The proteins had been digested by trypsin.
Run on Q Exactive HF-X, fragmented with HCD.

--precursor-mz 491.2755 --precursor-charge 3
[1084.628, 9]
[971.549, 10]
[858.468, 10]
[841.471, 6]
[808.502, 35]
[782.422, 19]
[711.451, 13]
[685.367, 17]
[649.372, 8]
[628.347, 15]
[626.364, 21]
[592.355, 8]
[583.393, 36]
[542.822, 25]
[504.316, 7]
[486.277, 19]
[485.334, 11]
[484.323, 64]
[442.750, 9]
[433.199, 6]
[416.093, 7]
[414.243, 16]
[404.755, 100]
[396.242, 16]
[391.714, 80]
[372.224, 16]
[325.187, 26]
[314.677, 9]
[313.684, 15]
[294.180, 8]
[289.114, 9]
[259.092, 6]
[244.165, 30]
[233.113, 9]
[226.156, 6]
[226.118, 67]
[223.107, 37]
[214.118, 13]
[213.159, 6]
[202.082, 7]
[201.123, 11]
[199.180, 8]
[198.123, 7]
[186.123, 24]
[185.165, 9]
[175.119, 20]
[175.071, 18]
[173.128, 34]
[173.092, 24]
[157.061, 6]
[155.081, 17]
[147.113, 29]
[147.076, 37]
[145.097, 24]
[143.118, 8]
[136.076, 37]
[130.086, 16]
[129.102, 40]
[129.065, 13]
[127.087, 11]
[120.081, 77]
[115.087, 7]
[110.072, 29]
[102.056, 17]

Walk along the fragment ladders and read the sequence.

Precursor record: m/z 491.2755 | charge 3+ | neutral mass 1470.805 Da.

y series read C-terminus first; origin at water plus a proton (19.018):
y1 147.113: +128.095 = K
y2 244.165: +97.052 = P
y? 858.468: +614.303 = a stretch that the mass alone does not identify
y? 971.549: +113.081 = L/I
y? 1084.628: +113.079 = L/I
End of the y ladder to MH+: 387.18 = a stretch that the mass alone does not identify

b ions, from the N-terminus, starting at a proton (1.007):
b2 175.071: +174.064 = a gap, perhaps A + C, or S + S
b3 289.114: +114.043 = N

From b 289.114, y 1084.628 and the neutral mass: 99.08 = V

Combined: [174.064]NVLL[614.303]PK. These steps give only the mass of each gap. Any L could be I.

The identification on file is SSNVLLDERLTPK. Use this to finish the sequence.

174.064 = SS (calculated 174.064)
614.303 = DERLT (calculated 614.302)
Whole peptide: calculated 1470.804 Da, measured 1470.805.

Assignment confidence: 0.99
Ion assignments: y1 147.113, y2 244.165, y6++ 372.224, y7 858.468, y8 971.549, y8++ 486.277, y9 1084.628, y9++ 542.822, y10++ 592.355, y11++ 649.372, b2 175.071, b3 289.114, y1-H2O 129.102, y1-NH3 130.086, y2-H2O 226.156, b2-H2O 157.061, a2 147.076, immonium E 102.056